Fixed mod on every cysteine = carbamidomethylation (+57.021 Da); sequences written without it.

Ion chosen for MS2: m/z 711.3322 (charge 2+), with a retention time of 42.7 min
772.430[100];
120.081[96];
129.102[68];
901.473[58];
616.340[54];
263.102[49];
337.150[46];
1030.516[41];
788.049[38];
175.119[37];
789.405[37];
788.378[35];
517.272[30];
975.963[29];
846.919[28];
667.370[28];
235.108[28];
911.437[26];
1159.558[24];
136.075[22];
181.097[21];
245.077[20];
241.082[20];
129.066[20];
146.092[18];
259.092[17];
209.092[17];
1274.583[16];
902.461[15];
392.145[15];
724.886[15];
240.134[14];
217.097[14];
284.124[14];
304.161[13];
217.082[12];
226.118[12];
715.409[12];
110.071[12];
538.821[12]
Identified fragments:
mz,ion
175.119,y1 +R
304.161,y2 +E
517.272,y4 +NV
616.340,y5 +V
715.409,y6 +V
772.430,y7 +G
901.473,y8 +E
1030.516,y9 +E
1159.558,y10 +E
1274.583,y11 +D
263.102,b2 +FD
392.145,b3 +E
235.108,a2
217.082,internal-DE-CO
241.082,internal-EE-H2O
245.077,internal-DE
259.092,internal-EE
120.081,immonium F
Call: FDEEEGVVNVER - 0.99
Mods: none
Formula: C60H92N16O24
Precursor mass error: +2.0 ppm
Cleavages seen: 10 of 11
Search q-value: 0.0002
Protein match: Late embryogenesis abundant protein ECP63-like domain-containing protein (LOC100786618, I1L957)
Position in protein: 435-446
Taxon: Glycine max

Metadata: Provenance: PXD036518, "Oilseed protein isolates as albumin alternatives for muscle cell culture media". Experimental condition: organism: Glycine max; material: soybean protein isolate; extract: alkaline extraction, acid precipitation, soluble at pH 7.2, ultrafiltration 3 kDa. Digestion was done with trypsin. Setup: Orbitrap Exploris 480, HCD.